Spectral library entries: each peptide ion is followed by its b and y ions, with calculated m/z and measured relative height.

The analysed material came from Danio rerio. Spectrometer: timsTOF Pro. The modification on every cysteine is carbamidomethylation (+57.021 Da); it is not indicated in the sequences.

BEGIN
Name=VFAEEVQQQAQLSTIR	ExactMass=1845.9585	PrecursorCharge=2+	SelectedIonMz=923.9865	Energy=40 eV
ProductMz  I(rel)  label
389.251  90  y3
447.224  76  b4
476.283  100  y4
576.266  98  b5
589.367  75  y5
675.335  17  b6
717.425  39  y6
788.462  51  y7
803.393  22  b7
916.521  15  y8
931.452  19  b8
1044.580  76  y9
1059.510  42  b9
1172.638  34  y10
1271.707  64  y11
1371.690  39  b12
END

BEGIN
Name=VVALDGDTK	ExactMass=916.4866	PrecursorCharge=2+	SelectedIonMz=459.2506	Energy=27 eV
ProductMz  I(rel)  label
248.160  2  y2
363.187  16  y3
383.265  6  b4
420.209  3  y4
498.292  5  b5
535.236  43  y5
648.320  7  y6
670.341  1  b7
719.357  100  y7
818.425  17  y8
END

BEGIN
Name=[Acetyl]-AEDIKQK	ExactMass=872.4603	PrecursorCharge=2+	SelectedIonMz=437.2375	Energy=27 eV
ProductMz  I(rel)  label
243.098  8  b2
275.171  95  y2
358.124  100  b3
403.266  41  y3
471.209  42  b4
516.350  43  y4
599.304  23  b5
631.377  49  y5
727.362  36  b6
760.420  46  y6
END

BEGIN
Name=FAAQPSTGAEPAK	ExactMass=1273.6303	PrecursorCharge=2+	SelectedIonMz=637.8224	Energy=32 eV
ProductMz  I(rel)  label
218.150  29  y2
219.113  11  b2
290.150  13  b3
315.203  95  y3
418.208  56  b4
444.245  11  y4
515.261  15  b5
515.282  10  y5
572.304  25  y6
602.293  5  b6
673.352  22  y7
703.341  30  b7
760.362  15  b8
760.384  44  y8
831.400  5  b9
857.436  100  y9
985.495  35  y10
1056.532  10  y11
1127.569  9  y12
END

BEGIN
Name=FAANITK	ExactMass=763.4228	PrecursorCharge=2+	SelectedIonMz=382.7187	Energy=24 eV
ProductMz  I(rel)  label
248.160  56  y2
361.245  72  y3
404.193  55  b4
475.287  44  y4
546.325  95  y5
617.362  100  y6
END

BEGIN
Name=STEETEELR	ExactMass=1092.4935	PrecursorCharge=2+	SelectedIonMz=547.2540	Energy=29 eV
ProductMz  I(rel)  label
288.203  30  y2
318.130  28  b3
417.246  6  y3
447.172  29  b4
546.288  54  y4
647.336  100  y5
776.378  47  y6
905.421  41  y7
1006.469  26  y8
END

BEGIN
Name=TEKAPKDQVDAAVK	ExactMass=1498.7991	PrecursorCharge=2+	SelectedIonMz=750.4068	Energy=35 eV
ProductMz  I(rel)  label
231.098  24  b2
246.181  45  y2
317.218  31  y3
359.193  100  b3
388.255  47  y4
430.230  88  b4
503.282  55  y5
527.282  41  b5
655.377  14  b6
730.409  31  y7
770.404  48  b7
845.436  24  y8
973.531  47  y9
1070.584  38  y10
1112.558  11  b10
1141.621  24  y11
1183.595  12  b11
1353.701  12  b13
END

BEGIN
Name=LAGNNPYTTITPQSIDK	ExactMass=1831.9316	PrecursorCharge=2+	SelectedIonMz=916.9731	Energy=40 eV
ProductMz  I(rel)  label
242.150  25  b3
356.193  44  b4
375.224  32  y3
462.256  24  y4
470.236  99  b5
567.289  39  b6
590.314  40  y5
687.367  100  y6
730.352  38  b7
788.415  73  y7
831.400  21  b8
901.499  26  y8
932.447  18  b9
1002.547  45  y9
1045.531  23  b10
1103.594  21  y10
1146.579  11  b11
1266.658  8  y11
1363.710  8  y12
1477.753  9  y13
END

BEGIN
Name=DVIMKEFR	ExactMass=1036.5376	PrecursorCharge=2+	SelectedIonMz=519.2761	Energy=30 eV
ProductMz  I(rel)  label
322.187  47  y2
451.230  44  y3
579.325  86  y4
710.365  100  y5
823.449  33  y6
END

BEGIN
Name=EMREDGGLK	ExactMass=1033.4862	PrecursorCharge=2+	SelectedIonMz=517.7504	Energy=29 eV
ProductMz  I(rel)  label
260.197  22  y2
261.090  17  b2
317.218  19  y3
374.240  66  y4
417.191  28  b3
489.267  26  y5
546.234  28  b4
618.309  43  y6
661.261  53  b5
718.282  16  b6
774.410  30  y7
775.304  100  b7
888.388  40  b8
905.451  9  y8
END

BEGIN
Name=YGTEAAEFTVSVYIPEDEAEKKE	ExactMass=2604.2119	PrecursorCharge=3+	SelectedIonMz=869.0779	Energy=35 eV
ProductMz  I(rel)  label
322.140  64  b3
404.250  35  y3
522.219  100  b5
537.751  51  y9(2+)
593.257  54  b6
604.330  27  y5
675.825  49  y11(2+)
722.299  40  b7
733.373  54  y6
848.400  51  y7
868.933  40  y15(2+)
869.368  36  b8
942.467  13  y16(2+)
970.415  53  b9
1006.989  42  y17(2+)
1042.507  12  y18(2+)
1069.484  53  b10
1074.495  13  y9
1078.026  62  y19(2+)
1221.582  71  y22(2+)
1350.642  24  y11
END

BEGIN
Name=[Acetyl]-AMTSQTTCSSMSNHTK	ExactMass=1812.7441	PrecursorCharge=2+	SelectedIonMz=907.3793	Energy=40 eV
ProductMz  I(rel)  label
245.095  57  b2
248.160  47  y2
346.143  100  b3
385.219  56  y3
433.175  22  b4
499.262  49  y4
561.234  55  b5
586.294  35  y5
662.281  28  b6
717.335  9  y6
763.329  32  b7
804.367  35  y7
891.399  58  y8
1051.430  22  y9
1152.477  38  y10
1253.525  27  y11
END

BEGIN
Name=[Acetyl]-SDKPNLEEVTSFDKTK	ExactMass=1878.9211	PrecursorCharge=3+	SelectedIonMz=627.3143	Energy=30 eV
ProductMz  I(rel)  label
245.077  3  b2
248.160  10  y2
292.637  6  b5(2+)
319.679  11  y5(2+)
349.179  17  b6(2+)
363.195  10  y6(2+)
373.172  17  b3
376.255  41  y3
413.701  30  b7(2+)
413.719  23  y7(2+)
463.253  16  y8(2+)
470.225  3  b4
478.222  11  b8(2+)
491.282  21  y4
527.756  3  b9(2+)
527.774  5  y9(2+)
578.280  25  b10(2+)
584.267  82  b5
592.296  6  y10(2+)
621.796  2  b11(2+)
638.351  16  y5
648.838  2  y11(2+)
695.330  3  b12(2+)
697.352  74  b6
705.859  2  y12(2+)
725.383  100  y6
752.844  6  b13(2+)
754.386  33  y13(2+)
816.891  1  b14(2+)
818.433  6  y14(2+)
826.394  3  b7
826.430  16  y7
867.415  8  b15(2+)
875.947  6  y15(2+)
925.499  21  y8
955.437  73  b8
1054.505  3  b9
1054.542  10  y9
1155.553  5  b10
1183.584  3  y10
1242.585  1  b11
1296.668  1  y11
1504.680  3  b13
END

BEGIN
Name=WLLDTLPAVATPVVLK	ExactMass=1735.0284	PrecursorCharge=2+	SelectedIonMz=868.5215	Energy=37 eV
ProductMz  I(rel)  label
260.197  26  y2
300.171  50  b2
359.265  48  y3
413.255  100  b3
528.282  24  b4
555.386  11  y5
629.329  55  b5
656.434  12  y6
727.471  26  y7
742.413  26  b6
826.540  12  y8
994.630  36  y10
1107.714  56  y11
END